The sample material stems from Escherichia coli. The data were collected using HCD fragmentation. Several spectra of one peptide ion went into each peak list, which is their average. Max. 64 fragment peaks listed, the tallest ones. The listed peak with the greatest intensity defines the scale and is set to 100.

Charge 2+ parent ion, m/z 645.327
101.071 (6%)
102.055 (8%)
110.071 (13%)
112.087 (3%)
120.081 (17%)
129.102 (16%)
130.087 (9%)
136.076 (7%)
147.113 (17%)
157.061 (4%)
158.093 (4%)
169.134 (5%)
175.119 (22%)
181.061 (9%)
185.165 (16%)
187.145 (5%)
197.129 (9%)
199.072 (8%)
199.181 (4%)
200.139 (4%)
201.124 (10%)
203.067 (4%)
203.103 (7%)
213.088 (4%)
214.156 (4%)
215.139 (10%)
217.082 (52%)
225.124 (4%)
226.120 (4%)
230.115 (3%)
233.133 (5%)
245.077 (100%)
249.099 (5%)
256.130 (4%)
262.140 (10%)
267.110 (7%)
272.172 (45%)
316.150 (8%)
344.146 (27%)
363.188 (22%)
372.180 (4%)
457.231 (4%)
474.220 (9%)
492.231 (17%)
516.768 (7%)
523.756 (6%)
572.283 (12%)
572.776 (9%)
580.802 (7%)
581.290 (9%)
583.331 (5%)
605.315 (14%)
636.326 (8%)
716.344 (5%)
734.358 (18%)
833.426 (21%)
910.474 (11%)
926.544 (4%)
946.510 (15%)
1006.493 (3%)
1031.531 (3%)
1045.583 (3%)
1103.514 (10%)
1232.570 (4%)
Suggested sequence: DEVLVEIETDK (0.99)
Mods: none
Calculated monoisotopic mass: 1288.6398 Da
Explained intensity: 54%
Source protein: Dihydrolipoyllysine-residue succinyltransferase component of 2-oxoglutarate dehydrogenase complex (sucB, P0AFG6)
Taxon: Escherichia coli
Explained peaks:
102.055	Imm-E
129.102	y1-H2O
130.087	y1-NH3
147.113	y1
217.082	a2
245.077	b2
262.140	y2
316.150	a3
344.146	b3
363.188	y3
372.180	EIE internal
457.231	b4
474.220	y4-H2O
492.231	y4
605.315	y5
636.326	parent-H2O(2+)
716.344	y6-H2O
734.358	y6
833.426	y7
946.510	y8
1045.583	y9